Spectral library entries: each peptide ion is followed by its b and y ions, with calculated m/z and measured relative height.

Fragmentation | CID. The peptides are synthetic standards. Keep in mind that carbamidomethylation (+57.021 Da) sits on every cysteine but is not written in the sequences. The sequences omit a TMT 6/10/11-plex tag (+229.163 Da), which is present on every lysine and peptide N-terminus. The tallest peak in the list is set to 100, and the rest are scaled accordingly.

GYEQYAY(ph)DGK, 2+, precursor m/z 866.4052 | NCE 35
```
[287.192, 4] (b1)
[376.276, 6] (y1)
[433.297, 100] (y2)
[450.255, 11] (b2)
[513.231, 3] (y6 2+)
[548.324, 7] (y3)
[579.298, 30] (b3)
[707.356, 29] (b4)
[723.313, 2] (y9 2+)
[791.354, 8] (y4)
[870.419, 15] (b5)
[941.457, 13] (b6)
[1025.454, 21] (y6)
[1184.486, 9] (b7)
[1282.555, 7] (y8)
[1299.513, 89] (b8)
[1356.535, 5] (b9)
[1445.619, 3] (y9)
```

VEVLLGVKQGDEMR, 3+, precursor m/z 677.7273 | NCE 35
```
[306.159, 23] (y2)
[329.239, 6] (b1)
[435.202, 24] (y3)
[458.281, 12] (b2)
[546.787, 8] (y7 2+)
[550.229, 2] (y4)
[557.350, 17] (b3)
[596.321, 6] (y8 2+)
[607.250, 8] (y5)
[624.832, 13] (y9 2+)
[648.936, 20] (b8 2+)
[670.434, 13] (b4)
[681.374, 1] (y10 2+)
[712.966, 11] (b9 2+)
[735.309, 63] (y6)
[737.916, 5] (y11 2+)
[741.476, 6] (b10 2+)
[783.518, 11] (b5)
[787.450, 18] (y12 2+)
[798.990, 100] (b11 2+)
[840.539, 7] (b6)
[851.972, 15] (y13 2+)
[863.511, 78] (b12 2+)
[929.031, 19] (b13 2+)
[939.608, 29] (b7)
[1092.567, 3] (y7)
[1248.657, 2] (y9)
```

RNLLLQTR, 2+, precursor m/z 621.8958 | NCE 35
```
[175.119, 11] (y1)
[259.158, 8] (y4 2+)
[276.167, 8] (y2)
[315.700, 3] (y5 2+)
[363.745, 6] (b4 2+)
[372.242, 3] (y6 2+)
[386.271, 32] (b1)
[404.225, 11] (y3)
[420.287, 8] (b5 2+)
[429.264, 6] (y7 2+)
[484.316, 52] (b6 2+)
[500.314, 15] (b2)
[517.309, 18] (y4)
[534.840, 63] (b7 2+)
[630.393, 12] (y5)
[726.482, 15] (b4)
[743.477, 28] (y6)
[839.566, 26] (b5)
[857.520, 100] (y7)
[967.625, 29] (b6)
[1068.673, 54] (b7)
```

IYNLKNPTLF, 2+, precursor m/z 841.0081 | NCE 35
```
[343.254, 11] (b1)
[477.271, 5] (y4)
[506.318, 8] (b2)
[545.855, 19] (b5 2+)
[591.314, 1] (y5)
[602.876, 52] (b6 2+)
[620.361, 11] (b3)
[651.403, 10] (b7 2+)
[701.927, 100] (b8 2+)
[733.445, 9] (b4)
[758.469, 78] (b9 2+)
[948.572, 13] (y6)
[1061.656, 7] (y7)
[1090.703, 12] (b5)
[1175.699, 10] (y8)
[1204.745, 19] (b6)
[1338.762, 20] (y9)
```

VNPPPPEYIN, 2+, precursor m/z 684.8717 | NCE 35
```
[329.239, 21] (b1)
[409.208, 3] (y3)
[443.282, 100] (b2)
[540.334, 18] (b3)
[635.304, 12] (y5)
[637.387, 15] (b4)
[734.440, 6] (b5)
[829.409, 3] (y7)
[926.462, 33] (y8)
[960.535, 39] (b7)
[1040.505, 6] (y9)
[1123.599, 30] (b8)
```

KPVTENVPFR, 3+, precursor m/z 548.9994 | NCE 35
```
[175.119, 9] (y1)
[294.218, 52] (b1 2+)
[342.744, 4] (b2 2+)
[392.278, 15] (b3 2+)
[419.240, 17] (y3)
[431.725, 3] (y7 2+)
[442.802, 14] (b4 2+)
[518.309, 12] (y4)
[529.785, 15] (y9 2+)
[564.345, 85] (b6 2+)
[587.428, 24] (b1)
[613.879, 100] (b7 2+)
[632.352, 19] (y5)
[662.405, 5] (b8 2+)
[735.940, 30] (b9 2+)
[761.394, 9] (y6)
[862.442, 18] (y7)
[961.510, 3] (y8)
[1058.563, 36] (y9)
[1226.751, 2] (b7)
```